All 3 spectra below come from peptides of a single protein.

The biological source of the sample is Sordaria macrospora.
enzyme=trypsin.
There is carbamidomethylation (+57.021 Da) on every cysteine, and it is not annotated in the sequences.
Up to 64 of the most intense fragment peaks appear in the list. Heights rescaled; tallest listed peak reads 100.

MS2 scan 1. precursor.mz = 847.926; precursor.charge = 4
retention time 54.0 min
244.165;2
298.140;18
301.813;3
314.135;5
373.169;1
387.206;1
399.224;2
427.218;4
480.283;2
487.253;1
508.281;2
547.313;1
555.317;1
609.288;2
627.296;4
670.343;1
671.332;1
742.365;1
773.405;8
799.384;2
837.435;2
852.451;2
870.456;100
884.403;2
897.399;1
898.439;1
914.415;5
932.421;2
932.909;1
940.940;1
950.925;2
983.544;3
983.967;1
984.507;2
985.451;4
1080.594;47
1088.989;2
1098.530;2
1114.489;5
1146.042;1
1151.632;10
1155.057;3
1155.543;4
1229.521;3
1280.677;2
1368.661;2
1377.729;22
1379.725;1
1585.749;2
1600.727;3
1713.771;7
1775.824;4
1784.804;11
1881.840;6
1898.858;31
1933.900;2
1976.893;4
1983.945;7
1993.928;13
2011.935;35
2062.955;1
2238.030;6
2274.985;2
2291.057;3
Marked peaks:
* 244.165 = y(2)
* 298.140 = int. PEA
* 314.135 = b(3)
* 387.206 = y(7)²⁺
* 399.224 = a(4)
* 427.218 = b(4)
* 508.281 = int. PEAPL
* 547.313 = y(5)
* 555.317 = b(5)
* 627.296 = int. PPETTT
* 670.343 = b(6)
* 671.332 = b(18)³⁺
* 773.405 = y(7)
* 799.384 = b(7)
* 852.451 = y(8)-H2O
* 870.456 = y(8)
* 884.403 = b(16)-NH3²⁺
* 914.415 = b(8)
* 940.940 = b(17)-H2O²⁺
* 983.544 = y(9)
* 985.451 = b(9)
* 1080.594 = y(10)
* 1114.489 = b(10)
* 1146.042 = b(21)-H2O²⁺
* 1151.632 = y(11)
* 1155.057 = b(21)²⁺
* 1229.521 = b(11)
* 1280.677 = y(12)
* 1377.729 = y(13)
* 1713.771 = b(15)
* 1784.804 = b(16)
* 1881.840 = b(17)-NH3
* 1898.858 = b(17)
* 1983.945 = a(18)
* 1993.928 = b(18)-H2O
* 2011.935 = b(18)
* 2238.030 = b(20)
* 2291.057 = b(21)-H2O
Best match: SPEIKDEDAEDKENLANIPEAPLPPETTTPK
Probability correct: 0.99
Other possibilities: none in contention

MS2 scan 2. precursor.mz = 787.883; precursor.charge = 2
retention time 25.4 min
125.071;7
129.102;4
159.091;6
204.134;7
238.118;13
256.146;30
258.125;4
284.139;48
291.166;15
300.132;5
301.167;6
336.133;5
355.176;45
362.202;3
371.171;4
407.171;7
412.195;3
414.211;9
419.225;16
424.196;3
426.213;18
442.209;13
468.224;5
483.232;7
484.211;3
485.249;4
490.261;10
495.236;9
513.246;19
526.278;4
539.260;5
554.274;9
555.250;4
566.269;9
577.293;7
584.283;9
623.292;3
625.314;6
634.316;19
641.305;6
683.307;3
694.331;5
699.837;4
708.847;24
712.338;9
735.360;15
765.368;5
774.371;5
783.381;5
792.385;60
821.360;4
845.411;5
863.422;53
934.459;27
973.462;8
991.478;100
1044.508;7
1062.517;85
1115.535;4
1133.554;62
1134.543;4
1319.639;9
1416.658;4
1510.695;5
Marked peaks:
* 129.102 = y(1)-H2O
* 159.091 = immonium W
* 204.134 = y(2)
* 238.118 = b(3)-H2O
* 256.146 = int. PW-CO
* 258.125 = int. WA
* 284.139 = int. PW
* 291.166 = y(3)
* 355.176 = int. PWA
* 362.202 = y(4)
* 371.171 = int. SPW
* 414.211 = a(4)
* 419.225 = y(5)
* 424.196 = b(4)-H2O
* 426.213 = int. PWAA
* 442.209 = b(4)
* 483.232 = int. PWAAG
* 485.249 = a(5)
* 490.261 = y(6)
* 495.236 = b(5)-H2O
* 513.246 = b(5)
* 554.274 = int. PWAAGA
* 566.269 = b(6)-H2O
* 577.293 = y(7)
* 584.283 = b(6)
* 623.292 = b(7)-H2O
* 634.316 = y(8)
* 641.305 = b(7)
* 694.331 = b(8)-H2O
* 699.837 = y(17)-H2O²⁺
* 708.847 = y(17)²⁺
* 712.338 = b(8)
* 735.360 = y(9)
* 765.368 = b(9)-H2O
* 774.371 = y(10)-H2O
* 783.381 = b(9)
* 792.385 = y(10)
* 845.411 = y(11)-H2O
* 863.422 = y(11)
* 934.459 = y(12)
* 973.462 = y(13)-H2O
* 991.478 = y(13)
* 1044.508 = y(14)-H2O
* 1062.517 = y(14)
* 1115.535 = y(15)-H2O
* 1133.554 = y(15)
* 1319.639 = y(16)
Best match: ASPWAAGAAGTGSAGASGK
Probability correct: 0.99
Other possibilities: none in contention

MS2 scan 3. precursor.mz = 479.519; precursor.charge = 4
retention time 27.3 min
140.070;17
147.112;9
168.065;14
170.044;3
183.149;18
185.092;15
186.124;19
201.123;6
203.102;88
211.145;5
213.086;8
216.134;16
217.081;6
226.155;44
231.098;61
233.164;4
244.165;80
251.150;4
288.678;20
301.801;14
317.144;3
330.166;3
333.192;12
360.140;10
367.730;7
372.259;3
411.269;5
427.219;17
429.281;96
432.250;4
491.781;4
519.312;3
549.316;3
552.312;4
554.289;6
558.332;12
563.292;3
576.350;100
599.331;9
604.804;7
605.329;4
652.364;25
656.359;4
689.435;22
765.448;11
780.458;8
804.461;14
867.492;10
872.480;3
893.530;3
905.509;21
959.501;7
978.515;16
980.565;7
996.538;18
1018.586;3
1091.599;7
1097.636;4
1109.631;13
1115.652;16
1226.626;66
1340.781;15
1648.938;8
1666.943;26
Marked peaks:
* 147.112 = y(1)
* 183.149 = int. PI-CO
* 186.124 = int. GK
* 203.102 = a(2)
* 211.145 = int. PI
* 213.086 = b(2)-H2O
* 216.134 = int. SK
* 217.081 = int. ES
* 226.155 = y(2)-H2O
* 231.098 = b(2)
* 244.165 = y(2)
* 288.678 = y(5)²⁺
* 330.166 = int. ITD
* 333.192 = int. FGK
* 360.140 = b(3)
* 372.259 = y(3)
* 411.269 = y(4)-H2O
* 427.219 = int. PITD
* 429.281 = y(4)
* 519.312 = y(14)³⁺
* 549.316 = y(10)-H2O²⁺
* 558.332 = y(10)²⁺
* 576.350 = y(5)
* 652.364 = int. PKPITD
* 689.435 = y(6)
* 804.461 = y(7)
* 905.509 = y(8)
* 1018.586 = y(9)
* 1097.636 = y(10)-H2O
* 1115.652 = y(10)
* 1226.626 = b(11)
* 1340.781 = y(12)
* 1666.943 = y(15)-H2O
Best match: TEESKPKPITDLFGKPK
Probability correct: 0.99
Other possibilities: none in contention

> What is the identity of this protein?
Nucleoporin Nup159/Nup146 N-terminal domain-containing protein (SMACR_04904, A0A8S8ZPS7).

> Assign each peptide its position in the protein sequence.
ASPWAAGAAGTGSAGASGK (546-564), TEESKPKPITDLFGKPK (752-768), SPEIKDEDAEDKENLANIPEAPLPPETTTPK (814-844).

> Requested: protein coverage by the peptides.
In residues: 67 of 1494, or 4%.